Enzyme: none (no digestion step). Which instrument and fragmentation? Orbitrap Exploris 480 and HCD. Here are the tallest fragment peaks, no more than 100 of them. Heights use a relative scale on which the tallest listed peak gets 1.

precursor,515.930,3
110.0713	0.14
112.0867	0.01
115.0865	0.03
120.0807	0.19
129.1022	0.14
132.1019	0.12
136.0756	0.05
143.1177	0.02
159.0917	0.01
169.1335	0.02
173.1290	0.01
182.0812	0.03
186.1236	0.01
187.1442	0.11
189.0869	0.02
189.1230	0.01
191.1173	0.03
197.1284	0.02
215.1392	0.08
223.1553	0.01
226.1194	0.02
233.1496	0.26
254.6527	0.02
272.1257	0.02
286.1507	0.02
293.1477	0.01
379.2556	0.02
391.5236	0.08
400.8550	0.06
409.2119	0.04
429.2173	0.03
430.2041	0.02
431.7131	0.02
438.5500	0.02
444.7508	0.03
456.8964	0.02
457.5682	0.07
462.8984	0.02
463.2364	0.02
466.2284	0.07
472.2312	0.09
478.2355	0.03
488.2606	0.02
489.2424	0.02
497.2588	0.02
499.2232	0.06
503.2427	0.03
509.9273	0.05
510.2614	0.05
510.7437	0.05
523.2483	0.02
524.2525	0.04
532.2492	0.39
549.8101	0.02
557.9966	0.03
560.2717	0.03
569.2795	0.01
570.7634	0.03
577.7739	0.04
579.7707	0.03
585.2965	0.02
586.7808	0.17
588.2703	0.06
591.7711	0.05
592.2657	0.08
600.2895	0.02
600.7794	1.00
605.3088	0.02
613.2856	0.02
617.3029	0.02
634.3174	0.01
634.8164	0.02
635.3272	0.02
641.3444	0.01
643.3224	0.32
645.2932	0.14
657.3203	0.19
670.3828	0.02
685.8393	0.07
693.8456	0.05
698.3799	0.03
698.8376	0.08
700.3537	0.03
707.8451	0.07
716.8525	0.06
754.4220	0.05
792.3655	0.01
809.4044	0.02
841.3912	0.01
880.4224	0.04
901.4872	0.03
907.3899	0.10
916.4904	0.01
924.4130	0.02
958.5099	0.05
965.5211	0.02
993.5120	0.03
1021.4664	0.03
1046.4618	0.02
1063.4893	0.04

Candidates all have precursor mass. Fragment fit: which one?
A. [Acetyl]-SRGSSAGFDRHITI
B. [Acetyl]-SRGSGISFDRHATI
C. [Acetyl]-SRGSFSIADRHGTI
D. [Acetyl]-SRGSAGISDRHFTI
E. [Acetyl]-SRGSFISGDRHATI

A; [Acetyl]-SRGSSAGFDRHITI. How many b and y ions does each candidate match? 16 for A, 6 for B, 7 for C, 6 for D and 6 for E.

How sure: 0.99
Peak annotations: b11(2+) at 600.7794, b10(2+) at 532.2492, y2 at 233.1496, b12(2+) at 657.3203, immonium F at 120.0807, b7 at 645.2932, immonium H at 110.0713, y1 at 132.1019, b9 at 907.3899, y2-H2O at 215.1392, b11-NH3(2+) at 592.2657, b13-H2O(2+) at 698.8376, b13(2+) at 707.8451, b6 at 588.2703, b5-H2O at 499.2232, y6 at 754.4220, y8 at 958.5099, precursor-H2O(3+) iso1 at 510.2614, precursor-H2O(3+) at 509.9273, b11-H2O(2+) at 591.7711, b10 at 1063.4893, y7 at 901.4872, y13-NH3(2+) at 700.3537, b10-NH3 at 1046.4618, a7 at 617.3029, b4 at 430.2041, b10-H2O(2+) at 523.2483, b2 at 286.1507, immonium R-NH3 at 112.0867, b8 at 792.3655